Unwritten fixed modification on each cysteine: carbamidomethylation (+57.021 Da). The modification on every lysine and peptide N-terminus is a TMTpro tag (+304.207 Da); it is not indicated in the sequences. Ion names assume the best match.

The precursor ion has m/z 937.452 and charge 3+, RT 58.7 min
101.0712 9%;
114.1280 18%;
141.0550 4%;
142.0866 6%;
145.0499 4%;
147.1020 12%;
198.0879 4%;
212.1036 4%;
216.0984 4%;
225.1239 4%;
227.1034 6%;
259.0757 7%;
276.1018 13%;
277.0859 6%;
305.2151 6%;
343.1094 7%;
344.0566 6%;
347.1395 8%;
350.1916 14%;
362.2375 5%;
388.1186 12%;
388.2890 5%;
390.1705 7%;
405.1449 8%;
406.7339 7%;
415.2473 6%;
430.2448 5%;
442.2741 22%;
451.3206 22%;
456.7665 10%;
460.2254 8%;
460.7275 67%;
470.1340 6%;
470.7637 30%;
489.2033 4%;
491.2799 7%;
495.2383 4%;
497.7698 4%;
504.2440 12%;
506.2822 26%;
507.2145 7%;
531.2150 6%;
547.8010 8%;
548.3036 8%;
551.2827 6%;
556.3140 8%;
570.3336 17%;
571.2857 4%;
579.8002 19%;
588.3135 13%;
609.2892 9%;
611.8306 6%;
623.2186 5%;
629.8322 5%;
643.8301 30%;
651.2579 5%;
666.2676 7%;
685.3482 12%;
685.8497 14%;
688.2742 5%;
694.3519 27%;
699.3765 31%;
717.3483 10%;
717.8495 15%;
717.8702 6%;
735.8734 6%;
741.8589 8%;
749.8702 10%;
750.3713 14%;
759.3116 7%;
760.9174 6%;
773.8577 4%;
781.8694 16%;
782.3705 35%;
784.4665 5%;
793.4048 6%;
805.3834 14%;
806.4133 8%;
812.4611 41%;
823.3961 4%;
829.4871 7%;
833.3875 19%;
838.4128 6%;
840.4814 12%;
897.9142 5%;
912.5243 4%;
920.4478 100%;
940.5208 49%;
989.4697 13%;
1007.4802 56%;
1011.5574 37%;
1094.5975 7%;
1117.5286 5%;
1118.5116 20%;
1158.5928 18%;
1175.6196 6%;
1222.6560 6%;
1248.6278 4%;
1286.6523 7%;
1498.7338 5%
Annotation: 101.0712 Q immonium, 198.0879 internal-QS-H2O, 216.0984 internal-QS, 227.1034 internal-PE, 259.0757 internal-M[Oxidation]E-H2O, 276.1018 internal-M[Oxidation]Q, 277.0859 internal-M[Oxidation]E, 305.2151 tag ion, 347.1395 internal-QAM[Oxidation], 350.1916 b3(2+), 390.1705 internal-M[Oxidation]EL, 405.1449 internal-QM[Oxidation]E, 406.7339 b4(2+), 442.2741 b1, 451.3206 y1, 460.2254 internal-LQAM[Oxidation], 460.7275 y4(2+), 470.1340 internal-PEY[Phospho], 470.7637 b5(2+), 495.2383 y5-H2O(2+), 497.7698 b6-NH3(2+), 504.2440 y5(2+), 506.2822 b6(2+), 570.3336 b2, 571.2857 b7-NH3(2+), 579.8002 b7(2+), 643.8301 b8(2+), 694.3519 y2, 699.3765 b3, 717.3483 b9(2+), 717.8495 b9(2+)+i, 781.8694 b10(2+), 784.4665 a4, 805.3834 y3-H2O, 812.4611 b4, 823.3961 y3, 838.4128 b11(2+), 912.5243 a5, 920.4478 y4, 940.5208 b5, 989.4697 y5-H2O, 1007.4802 y5, 1011.5574 b6, 1094.5975 b7-CH4SO, 1117.5286 y6-H2O, 1118.5116 y6-NH3, 1158.5928 b7, 1222.6560 b8-CH4SO, 1248.6278 y7, 1286.6523 b8, 1498.7338 b10-CH4SO
Ranking:
* HQELQAM[Oxidation]QM[Oxidation]ELQSPEY[Phospho]K 0.99
Mods: oxidation on M7, oxidation on M9 and phosphorylation on Y16
Calculated monoisotopic mass: 2809.3313 Da
Matched intensity: 68%
Cleavages seen: 16 of 16
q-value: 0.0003
Protein: ALK tyrosine kinase receptor (ALK, Q9UM73)
Residues: 1063-1079
Protein's organism: Homo sapiens
Observed mass: 2809.334 Da
Order not shown by the fragments: none

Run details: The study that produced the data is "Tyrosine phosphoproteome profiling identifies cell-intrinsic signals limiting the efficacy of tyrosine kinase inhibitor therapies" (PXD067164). Organism(s): Homo sapiens. Sample details: material: cultured cancer cells; medium: RPMI-1640 with 10% FBS; extract: phosphotyrosine peptide immunoprecipitation then Fe-NTA enrichment. Digest: trypsin. Instrument used: Orbitrap Exploris 480. Fragmentation used: HCD.